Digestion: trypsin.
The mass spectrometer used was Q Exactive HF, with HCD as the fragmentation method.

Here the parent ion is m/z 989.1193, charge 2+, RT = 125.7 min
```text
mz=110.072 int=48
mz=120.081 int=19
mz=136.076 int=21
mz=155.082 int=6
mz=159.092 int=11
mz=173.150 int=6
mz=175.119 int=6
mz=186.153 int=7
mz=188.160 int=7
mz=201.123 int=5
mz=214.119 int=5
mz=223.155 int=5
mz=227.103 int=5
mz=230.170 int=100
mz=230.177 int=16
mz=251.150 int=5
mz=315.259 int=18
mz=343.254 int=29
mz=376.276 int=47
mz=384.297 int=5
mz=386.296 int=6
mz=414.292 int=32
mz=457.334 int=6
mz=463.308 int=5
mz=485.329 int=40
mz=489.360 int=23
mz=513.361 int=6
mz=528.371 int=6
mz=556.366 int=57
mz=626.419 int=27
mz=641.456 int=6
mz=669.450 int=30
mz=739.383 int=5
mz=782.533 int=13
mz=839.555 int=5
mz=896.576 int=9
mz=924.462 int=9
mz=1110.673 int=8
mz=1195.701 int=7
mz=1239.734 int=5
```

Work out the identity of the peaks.
376.276	y1
489.360	y2
626.419	y3
1195.701	y9
343.254	b1
414.292	b2
485.329	b3
556.366	b4
669.450	b5
782.533	b6
839.555	b7
896.576	b8
1110.673	b10
315.259	a1
386.296	a2
457.334	a3
528.371	a4
641.456	a5
214.119	internal-AAA
223.155	internal-IH-CO
251.150	internal-IH
110.072	imm(H)
230.170	cleaved tag

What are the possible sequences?
1) [TMT6plex]-LAAAILGGVDQIHIK[TMT6plex] (99%)